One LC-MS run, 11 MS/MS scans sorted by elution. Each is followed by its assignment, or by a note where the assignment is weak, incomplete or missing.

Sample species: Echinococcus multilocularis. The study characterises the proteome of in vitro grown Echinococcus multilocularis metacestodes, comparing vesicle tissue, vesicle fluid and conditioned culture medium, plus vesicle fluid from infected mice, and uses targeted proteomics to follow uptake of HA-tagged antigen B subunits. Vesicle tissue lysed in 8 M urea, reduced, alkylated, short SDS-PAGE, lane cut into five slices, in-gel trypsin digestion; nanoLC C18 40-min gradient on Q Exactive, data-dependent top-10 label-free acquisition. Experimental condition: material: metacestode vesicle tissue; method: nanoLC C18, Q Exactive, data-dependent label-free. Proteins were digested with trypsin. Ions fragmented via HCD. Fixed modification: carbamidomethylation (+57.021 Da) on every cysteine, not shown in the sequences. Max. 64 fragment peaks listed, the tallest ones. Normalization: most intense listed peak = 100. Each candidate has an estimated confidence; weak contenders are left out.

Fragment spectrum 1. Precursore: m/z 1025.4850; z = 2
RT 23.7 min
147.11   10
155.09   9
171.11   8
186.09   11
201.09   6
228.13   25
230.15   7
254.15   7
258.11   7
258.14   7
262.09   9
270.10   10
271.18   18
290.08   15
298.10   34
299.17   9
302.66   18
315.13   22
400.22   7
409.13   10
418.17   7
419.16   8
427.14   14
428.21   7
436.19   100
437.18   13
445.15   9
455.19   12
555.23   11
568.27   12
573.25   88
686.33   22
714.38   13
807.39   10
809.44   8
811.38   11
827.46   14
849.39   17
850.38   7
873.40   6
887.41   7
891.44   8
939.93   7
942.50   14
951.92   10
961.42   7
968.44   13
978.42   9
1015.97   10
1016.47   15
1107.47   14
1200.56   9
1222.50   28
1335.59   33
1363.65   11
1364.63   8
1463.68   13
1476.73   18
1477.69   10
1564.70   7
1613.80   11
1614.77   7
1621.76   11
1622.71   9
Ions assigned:
| m/z | ion |
|---|---|
| 147.11 | y1 |
| 171.11 | b2 |
| 186.09 | int(GGA) |
| 201.09 | int(AE) |
| 228.13 | b3 |
| 230.15 | int(TK) |
| 258.11 | int(GAE) |
| 258.14 | y2-H2O |
| 262.09 | int(CE-CO) |
| 271.18 | a4 |
| 290.08 | int(CE) |
| 298.10 | int(HC) |
| 299.17 | b4 |
| 315.13 | int(GGAE) |
| 400.22 | a5 |
| 409.13 | int(HCE-H2O) |
| 418.17 | y3-H2O |
| 419.16 | y3-NH3 |
| 427.14 | int(HCE) |
| 428.21 | b5 |
| 436.19 | y3 |
| 555.23 | y4-H2O |
| 568.27 | b7-H2O |
| 573.25 | y4 |
| 686.33 | y5 |
| 714.38 | b8 |
| 807.39 | b15²⁺ |
| 809.44 | b9-H2O |
| 811.38 | y13²⁺ |
| 827.46 | b9 |
| 849.39 | y6 |
| 887.41 | b16²⁺ |
| 939.93 | y16²⁺ |
| 942.50 | b10 |
| 951.92 | b17²⁺ |
| 961.42 | y7-NH3 |
| 968.44 | y17²⁺ |
| 978.42 | y7 |
| 1015.97 | p-H2O²⁺ |
| 1016.47 | p-NH3²⁺ |
| 1107.47 | y8 |
| 1200.56 | b12 |
| 1222.50 | y9 |
| 1335.59 | y10 |
| 1363.65 | b13 |
| 1463.68 | y11 |
| 1476.73 | b14 |
| 1613.80 | b15 |
| 1621.76 | y13 |
Proposed sequence: IGGAEGTKLDEEYIHCEK as its M+1 isotope
Confidence in the match: 99%
Theoretical neutral mass: 2047.9521 Da

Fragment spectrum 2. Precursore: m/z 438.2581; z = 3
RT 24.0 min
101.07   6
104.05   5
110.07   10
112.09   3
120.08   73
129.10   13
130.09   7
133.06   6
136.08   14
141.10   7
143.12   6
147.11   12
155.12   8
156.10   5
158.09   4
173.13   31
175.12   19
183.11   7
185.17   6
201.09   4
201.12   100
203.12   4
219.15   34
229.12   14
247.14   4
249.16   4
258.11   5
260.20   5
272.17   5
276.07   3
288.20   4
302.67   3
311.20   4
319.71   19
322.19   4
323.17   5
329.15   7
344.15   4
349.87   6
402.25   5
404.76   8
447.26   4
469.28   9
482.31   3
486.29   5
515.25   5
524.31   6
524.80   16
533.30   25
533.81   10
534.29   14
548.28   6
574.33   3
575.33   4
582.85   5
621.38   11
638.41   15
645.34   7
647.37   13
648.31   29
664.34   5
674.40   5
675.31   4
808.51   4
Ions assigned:
| m/z | ion |
|---|---|
| 101.07 | Q immonium |
| 112.09 | R-NH3 immonium |
| 120.08 | F immonium |
| 158.09 | y1-NH3 |
| 175.12 | y1 |
| 219.15 | a2 |
| 247.14 | b2 |
| 272.17 | y2 |
| 311.20 | y5-NH3²⁺ |
| 319.71 | y5²⁺ |
| 329.15 | int(QEA) |
| 404.76 | y7²⁺ |
| 469.28 | y8²⁺ |
| 524.31 | y9-H2O²⁺ |
| 524.80 | y9-NH3²⁺ |
| 574.33 | y10-NH3²⁺ |
| 582.85 | y10²⁺ |
| 621.38 | y5-NH3 |
| 638.41 | y5 |
| 808.51 | y7 |
Proposed sequence: FVQEAVPLRPR as its M+1 isotope
Confidence in the match: 99%
Theoretical neutral mass: 1310.7459 Da

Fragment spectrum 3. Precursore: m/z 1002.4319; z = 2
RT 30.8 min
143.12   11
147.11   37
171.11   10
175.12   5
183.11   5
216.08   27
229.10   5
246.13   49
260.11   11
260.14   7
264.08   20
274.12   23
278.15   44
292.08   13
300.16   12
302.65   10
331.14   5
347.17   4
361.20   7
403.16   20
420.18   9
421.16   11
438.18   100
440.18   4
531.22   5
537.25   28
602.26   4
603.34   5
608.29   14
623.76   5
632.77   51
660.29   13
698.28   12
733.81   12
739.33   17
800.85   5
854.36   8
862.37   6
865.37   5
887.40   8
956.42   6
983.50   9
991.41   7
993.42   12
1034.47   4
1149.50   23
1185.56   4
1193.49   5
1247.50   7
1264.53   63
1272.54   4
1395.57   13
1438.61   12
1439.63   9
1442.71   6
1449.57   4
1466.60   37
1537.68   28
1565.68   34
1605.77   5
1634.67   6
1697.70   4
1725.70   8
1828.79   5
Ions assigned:
| m/z | ion |
|---|---|
| 143.12 | int(AV-CO) |
| 147.11 | y1 |
| 171.11 | int(AV) |
| 246.13 | a2 |
| 260.11 | int(VC) |
| 260.14 | y2-H2O |
| 264.08 | int(CM-CO) |
| 274.12 | b2 |
| 278.15 | y2 |
| 292.08 | int(CM) |
| 331.14 | int(AVC) |
| 403.16 | b3 |
| 420.18 | y3-H2O |
| 421.16 | y3-NH3 |
| 438.18 | y3 |
| 531.22 | b4 |
| 537.25 | y4 |
| 602.26 | b5 |
| 608.29 | y5 |
| 623.76 | b10-H2O²⁺ |
| 632.77 | b10²⁺ |
| 698.28 | b11²⁺ |
| 733.81 | b12²⁺ |
| 739.33 | y6 |
| 800.85 | y13²⁺ |
| 854.36 | y7 |
| 865.37 | y14²⁺ |
| 887.40 | b7 |
| 993.42 | p-NH3²⁺ |
| 1034.47 | b8 |
| 1149.50 | b9 |
| 1247.50 | b10-NH3 |
| 1264.53 | b10 |
| 1272.54 | y10 |
| 1395.57 | b11 |
| 1438.61 | a12 |
| 1449.57 | b12-NH3 |
| 1466.60 | b12 |
| 1537.68 | a13 |
| 1565.68 | b13 |
| 1725.70 | b14 |
Proposed sequence: CLEQAERFDDMAVCMK as its M+1 isotope
Confidence in the match: 99%
Theoretical neutral mass: 2001.8417 Da

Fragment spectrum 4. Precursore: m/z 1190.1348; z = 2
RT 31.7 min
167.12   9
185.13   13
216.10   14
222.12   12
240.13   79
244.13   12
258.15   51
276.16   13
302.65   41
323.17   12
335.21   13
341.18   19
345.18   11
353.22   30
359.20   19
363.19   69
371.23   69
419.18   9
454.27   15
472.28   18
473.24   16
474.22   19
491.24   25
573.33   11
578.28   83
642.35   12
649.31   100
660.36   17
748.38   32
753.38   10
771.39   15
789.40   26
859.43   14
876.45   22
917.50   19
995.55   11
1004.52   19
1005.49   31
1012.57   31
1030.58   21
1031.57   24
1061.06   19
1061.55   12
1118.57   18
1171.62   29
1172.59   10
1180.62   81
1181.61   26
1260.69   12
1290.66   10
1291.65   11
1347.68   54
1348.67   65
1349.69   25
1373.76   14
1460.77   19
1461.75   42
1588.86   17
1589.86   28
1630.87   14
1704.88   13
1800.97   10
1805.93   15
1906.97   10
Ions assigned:
| m/z | ion |
|---|---|
| 185.13 | int(AL) |
| 216.10 | int(SQ) |
| 240.13 | b2-H2O |
| 244.13 | int(DK) |
| 258.15 | b2 |
| 276.16 | y2 |
| 345.18 | y3-H2O |
| 353.22 | b3-H2O |
| 363.19 | y3 |
| 371.23 | b3 |
| 419.18 | int(TTTD) |
| 454.27 | b4-H2O |
| 472.28 | b4 |
| 473.24 | y4-H2O |
| 474.22 | y4-NH3 |
| 491.24 | y4 |
| 573.33 | b5 |
| 578.28 | y5 |
| 649.31 | y6 |
| 748.38 | y7 |
| 771.39 | b7-H2O |
| 789.40 | b7 |
| 876.45 | y8 |
| 917.50 | b8 |
| 1005.49 | y9 |
| 1012.57 | b9-H2O |
| 1030.58 | b9 |
| 1118.57 | y10 |
| 1171.62 | b11-NH3 |
| 1172.59 | y11-NH3 |
| 1180.62 | p-NH3²⁺ |
| 1290.66 | y12 |
| 1347.68 | y13 |
| 1348.67 | y13 M+1 |
| 1460.77 | y14 |
| 1588.86 | y15 |
| 1589.86 | y15 M+1 |
Proposed sequence: EKITTTDKLGTALEQVASQSEK as its M+2 isotope
Confidence in the match: 99%
Theoretical neutral mass: 2376.2384 Da

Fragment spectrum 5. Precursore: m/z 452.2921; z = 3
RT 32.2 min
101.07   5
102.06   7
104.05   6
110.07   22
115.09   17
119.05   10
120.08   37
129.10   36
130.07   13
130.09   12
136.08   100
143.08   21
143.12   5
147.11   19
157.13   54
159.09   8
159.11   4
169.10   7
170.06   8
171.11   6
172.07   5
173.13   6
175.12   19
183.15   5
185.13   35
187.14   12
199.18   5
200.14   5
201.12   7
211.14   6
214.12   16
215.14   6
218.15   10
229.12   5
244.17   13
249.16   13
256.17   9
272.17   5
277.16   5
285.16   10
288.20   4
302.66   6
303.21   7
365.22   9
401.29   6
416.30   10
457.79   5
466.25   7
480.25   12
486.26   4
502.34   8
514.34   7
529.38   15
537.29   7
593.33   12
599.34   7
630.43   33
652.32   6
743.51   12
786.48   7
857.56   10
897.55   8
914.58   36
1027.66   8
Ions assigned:
| m/z | ion |
|---|---|
| 129.10 | y1-H2O |
| 130.09 | y1-NH3 |
| 147.11 | y1 |
| 157.13 | a2 |
| 185.13 | b2 |
| 200.14 | y3-NH3²⁺ |
| 214.12 | int(AAA) |
| 256.17 | b3 |
| 285.16 | int(LGN) |
| 303.21 | y2 |
| 416.30 | y3 |
| 457.79 | y8²⁺ |
| 514.34 | y9²⁺ |
| 529.38 | y4 |
| 630.43 | y5 |
| 743.51 | y6 |
| 857.56 | y7 |
| 897.55 | y8-NH3 |
| 914.58 | y8 |
| 1027.66 | y9 |
Proposed sequence: LAAALGNLTIIRK as its M+1 isotope
Confidence in the match: 99%
Theoretical neutral mass: 1352.8504 Da

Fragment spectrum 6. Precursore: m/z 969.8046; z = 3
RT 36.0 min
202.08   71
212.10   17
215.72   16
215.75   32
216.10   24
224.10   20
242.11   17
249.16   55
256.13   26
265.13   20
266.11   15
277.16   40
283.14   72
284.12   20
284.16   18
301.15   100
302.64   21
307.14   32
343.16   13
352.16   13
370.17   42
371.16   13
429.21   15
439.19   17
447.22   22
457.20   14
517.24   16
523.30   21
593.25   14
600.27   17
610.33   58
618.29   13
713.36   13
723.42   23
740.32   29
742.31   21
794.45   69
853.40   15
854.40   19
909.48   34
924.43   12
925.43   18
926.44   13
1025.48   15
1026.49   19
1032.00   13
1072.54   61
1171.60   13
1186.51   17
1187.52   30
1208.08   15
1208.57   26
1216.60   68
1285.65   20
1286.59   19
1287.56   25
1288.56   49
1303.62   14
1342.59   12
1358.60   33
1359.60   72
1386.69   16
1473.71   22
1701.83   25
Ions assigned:
| m/z | ion |
|---|---|
| 202.08 | b2 |
| 216.10 | int(SQ) |
| 224.10 | int(SPG-H2O) |
| 242.11 | int(SPG) |
| 283.14 | b3-H2O |
| 284.12 | b3-NH3 |
| 301.15 | b3 |
| 370.17 | b4-H2O |
| 371.16 | b4-NH3 |
| 429.21 | int(INNS) |
| 457.20 | b5-H2O |
| 517.24 | int(PGSQF) |
| 523.30 | y4 |
| 610.33 | y5 |
| 723.42 | y6 |
| 794.45 | y7 |
| 909.48 | y8 |
| 1032.00 | y18²⁺ |
| 1072.54 | y9 |
| 1171.60 | y10 |
| 1208.08 | y22-NH3²⁺ |
| 1208.57 | y22-NH3²⁺ M+1 |
| 1216.60 | y22²⁺ |
| 1285.65 | y11 |
| 1303.62 | y24²⁺ |
| 1386.69 | y12 |
| 1473.71 | y13 |
| 1701.83 | y15 |
Proposed sequence: NSVSSPGSQFTINNSTNVYDAISGYRK as its M+1 isotope
Confidence in the match: 99%
Theoretical neutral mass: 2905.3842 Da

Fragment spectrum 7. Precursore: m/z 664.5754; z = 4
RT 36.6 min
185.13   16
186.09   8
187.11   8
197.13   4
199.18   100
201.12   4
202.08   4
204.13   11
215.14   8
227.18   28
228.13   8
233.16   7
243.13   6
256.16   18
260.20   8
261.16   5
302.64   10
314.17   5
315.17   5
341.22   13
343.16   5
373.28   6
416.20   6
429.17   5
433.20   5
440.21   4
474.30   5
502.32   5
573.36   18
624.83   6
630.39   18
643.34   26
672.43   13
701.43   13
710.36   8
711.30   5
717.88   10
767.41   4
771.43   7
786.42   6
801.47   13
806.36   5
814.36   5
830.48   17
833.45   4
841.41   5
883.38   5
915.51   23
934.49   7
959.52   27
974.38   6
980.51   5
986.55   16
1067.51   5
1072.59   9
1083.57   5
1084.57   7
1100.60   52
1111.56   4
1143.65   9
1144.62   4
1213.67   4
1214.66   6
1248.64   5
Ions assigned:
| m/z | ion |
|---|---|
| 187.11 | y2-NH3 |
| 199.18 | a2 |
| 204.13 | y2 |
| 227.18 | b2 |
| 315.17 | int(SNL) |
| 343.16 | int(IND) |
| 433.20 | y4 |
| 440.21 | int(PIND) |
| 624.83 | y11²⁺ |
| 643.34 | y6 |
| 717.88 | y13²⁺ |
| 767.41 | y14²⁺ |
| 771.43 | y7 |
| 814.36 | b7 |
| 934.49 | y8 |
| 974.38 | b8 |
| 1111.56 | b19²⁺ |
| 1248.64 | y11 |
Proposed sequence: LLGHMM[Oxidation]DCFVSVSNLYKPINDGK as its M+1 isotope
Confidence in the match: 50%
Not ruled out: LLGHM[Oxidation]MDCFVSVSNLYKPINDGK as its M+1 isotope (confidence 45%)

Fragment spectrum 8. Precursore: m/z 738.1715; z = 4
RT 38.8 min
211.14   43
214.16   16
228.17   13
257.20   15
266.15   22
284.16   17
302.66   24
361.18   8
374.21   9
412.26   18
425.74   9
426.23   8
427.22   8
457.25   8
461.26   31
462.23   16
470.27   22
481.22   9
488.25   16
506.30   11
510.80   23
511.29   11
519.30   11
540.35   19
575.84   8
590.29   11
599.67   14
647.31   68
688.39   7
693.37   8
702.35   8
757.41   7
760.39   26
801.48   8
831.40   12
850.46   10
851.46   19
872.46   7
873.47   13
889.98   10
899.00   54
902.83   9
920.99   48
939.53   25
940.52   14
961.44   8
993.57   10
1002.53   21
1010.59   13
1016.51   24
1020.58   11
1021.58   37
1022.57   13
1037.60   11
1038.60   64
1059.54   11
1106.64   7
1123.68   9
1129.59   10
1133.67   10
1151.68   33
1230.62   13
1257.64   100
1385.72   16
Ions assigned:
| m/z | ion |
|---|---|
| 211.14 | int(IP) |
| 214.16 | a2 |
| 228.17 | int(VK) |
| 257.20 | int(KK) |
| 266.15 | int(PSV-H2O) |
| 284.16 | int(PSV) |
| 361.18 | y3 |
| 412.26 | int(PSVK) |
| 425.74 | b7-H2O²⁺ |
| 426.23 | b7-NH3²⁺ |
| 461.26 | b8-H2O²⁺ |
| 462.23 | y4 |
| 470.27 | b4 |
| 510.80 | b9-H2O²⁺ |
| 511.29 | b9-NH3²⁺ |
| 540.35 | int(PSVKK) |
| 590.29 | y5 |
| 599.67 | y17³⁺ |
| 647.31 | y6 |
| 693.37 | y13²⁺ |
| 757.41 | y14²⁺ |
| 760.39 | y7 |
| 850.46 | y16²⁺ |
| 851.46 | b7-NH3 |
| 873.47 | y8 |
| 889.98 | y17-H2O²⁺ |
| 899.00 | y17²⁺ |
| 902.83 | y25³⁺ |
| 939.53 | b8 |
| 940.52 | y26³⁺ |
| 1002.53 | y9 |
| 1020.58 | b9-H2O |
| 1021.58 | b9-NH3 |
| 1038.60 | b9 |
| 1059.54 | y10 |
| 1123.68 | a10 |
| 1133.67 | b10-H2O |
| 1151.68 | b10 |
| 1257.64 | y12 |
| 1385.72 | y13 |
Proposed sequence: QILDRLEAVIPSVKKPTGELLGQTADR as its M+2 isotope
Confidence in the match: 99%
Theoretical neutral mass: 2946.6502 Da

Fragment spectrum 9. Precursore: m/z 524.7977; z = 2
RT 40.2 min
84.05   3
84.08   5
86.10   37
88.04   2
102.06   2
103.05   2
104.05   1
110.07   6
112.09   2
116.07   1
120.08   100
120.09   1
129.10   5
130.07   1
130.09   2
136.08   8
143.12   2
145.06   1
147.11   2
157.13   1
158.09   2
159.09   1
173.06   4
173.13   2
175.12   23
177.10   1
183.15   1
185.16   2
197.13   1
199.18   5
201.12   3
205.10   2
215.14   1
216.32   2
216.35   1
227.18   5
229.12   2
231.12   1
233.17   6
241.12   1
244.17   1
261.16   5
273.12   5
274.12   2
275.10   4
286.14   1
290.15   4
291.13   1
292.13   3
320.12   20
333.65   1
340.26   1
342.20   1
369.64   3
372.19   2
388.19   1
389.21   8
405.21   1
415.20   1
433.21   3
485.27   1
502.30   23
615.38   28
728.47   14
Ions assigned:
| m/z | ion |
|---|---|
| 86.10 | L/I immonium |
| 88.04 | a1 |
| 112.09 | R-NH3 immonium |
| 120.08 | F immonium |
| 145.06 | a2 |
| 158.09 | y1-NH3 |
| 173.06 | b2 |
| 175.12 | y1 |
| 177.10 | int(GF-CO) |
| 199.18 | int(LL-CO) |
| 205.10 | int(GF) |
| 227.18 | int(LL) |
| 233.17 | int(FL-CO) |
| 261.16 | int(FL) |
| 273.12 | y2-NH3 |
| 290.15 | y2 |
| 292.13 | a3 |
| 320.12 | b3 |
| 340.26 | int(LLL) |
| 372.19 | y3-NH3 |
| 389.21 | y3 |
| 405.21 | a4 |
| 415.20 | b4-H2O |
| 433.21 | b4 |
| 485.27 | y4-NH3 |
| 502.30 | y4 |
| 615.38 | y5 |
| 728.47 | y6 |
Proposed sequence: DGFLLLVDR as its M+1 isotope
Confidence in the match: 99%
Theoretical neutral mass: 1046.5760 Da

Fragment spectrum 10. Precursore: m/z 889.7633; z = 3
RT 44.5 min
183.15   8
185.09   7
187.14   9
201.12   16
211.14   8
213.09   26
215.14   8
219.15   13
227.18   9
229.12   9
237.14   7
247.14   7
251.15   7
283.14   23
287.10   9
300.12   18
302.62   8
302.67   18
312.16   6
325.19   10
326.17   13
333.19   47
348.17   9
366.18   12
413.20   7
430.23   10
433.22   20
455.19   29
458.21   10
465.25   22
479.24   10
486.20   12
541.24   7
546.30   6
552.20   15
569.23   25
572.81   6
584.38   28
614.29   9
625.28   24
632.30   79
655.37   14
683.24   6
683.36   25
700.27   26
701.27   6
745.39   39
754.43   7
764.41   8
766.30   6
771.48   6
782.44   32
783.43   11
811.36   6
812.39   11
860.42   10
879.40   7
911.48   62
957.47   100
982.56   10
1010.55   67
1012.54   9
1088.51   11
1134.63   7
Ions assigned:
| m/z | ion |
|---|---|
| 183.15 | int(LP-CO) |
| 185.09 | int(PS) |
| 201.12 | int(VE-CO) |
| 211.14 | int(LP) |
| 213.09 | int(PD) |
| 219.15 | a2 |
| 229.12 | int(VE) |
| 237.14 | int(HV) |
| 247.14 | b2 |
| 251.15 | int(IH) |
| 283.14 | int(PGQ) |
| 287.10 | int(GDN) |
| 300.12 | int(PSD) |
| 326.17 | int(EVP) |
| 333.19 | y2 |
| 348.17 | int(HVE-H2O) |
| 366.18 | int(HVE) |
| 413.20 | int(DLPS) |
| 433.22 | b3 |
| 455.19 | int(PGQGD) |
| 465.25 | int(HVEV) |
| 486.20 | int(PSDW) |
| 546.30 | b4 |
| 569.23 | int(PGQGDN) |
| 614.29 | y5-H2O |
| 625.28 | int(PDLPSD) |
| 632.30 | y5 |
| 655.37 | a5 |
| 683.36 | b5 |
| 745.39 | y6 |
| 782.44 | b6 |
| 860.42 | y7 |
| 911.48 | b7 |
| 957.47 | y8 |
| 982.56 | a8 |
| 1010.55 | b8 |
| 1088.51 | y9 |
Proposed sequence: VFWIHVEVPGQGDNMPDLPSDWK as its M+1 isotope
Confidence in the match: 98%
Theoretical neutral mass: 2665.2635 Da

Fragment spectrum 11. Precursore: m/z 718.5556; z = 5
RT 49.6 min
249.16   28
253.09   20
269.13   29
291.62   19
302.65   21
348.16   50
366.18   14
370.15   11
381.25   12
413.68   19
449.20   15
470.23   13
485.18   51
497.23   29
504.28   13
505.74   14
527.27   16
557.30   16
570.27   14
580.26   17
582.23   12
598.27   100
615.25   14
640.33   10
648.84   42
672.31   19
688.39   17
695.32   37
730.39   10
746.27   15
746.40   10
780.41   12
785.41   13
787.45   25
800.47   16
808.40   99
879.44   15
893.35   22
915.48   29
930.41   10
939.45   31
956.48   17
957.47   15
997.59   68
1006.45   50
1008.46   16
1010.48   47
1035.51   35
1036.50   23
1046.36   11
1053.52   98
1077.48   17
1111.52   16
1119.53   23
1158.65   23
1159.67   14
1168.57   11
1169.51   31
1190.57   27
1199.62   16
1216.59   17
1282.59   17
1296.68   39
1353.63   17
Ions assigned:
| m/z | ion |
|---|---|
| 348.16 | b6²⁺ |
| 366.18 | int(HDL) |
| 370.15 | b3 |
| 470.23 | b8²⁺ |
| 485.18 | b4 |
| 497.23 | int(PGNLD) |
| 505.74 | b9²⁺ |
| 570.27 | a5 |
| 580.26 | b5-H2O |
| 598.27 | b5 |
| 640.33 | y12-NH3²⁺ |
| 648.84 | y12²⁺ |
| 695.32 | b6 |
| 780.41 | a7 |
| 808.40 | b7 |
| 915.48 | y8 |
| 939.45 | b8 |
| 1008.46 | b17²⁺ |
| 1010.48 | b9 |
| 1199.62 | y11 |
| 1296.68 | y12 |
Proposed sequence: TMHDLPLMAIDSFQHMFLYPGNLDEALKDPK as its M+1 isotope
Confidence in the match: 90%
Theoretical neutral mass: 3586.7299 Da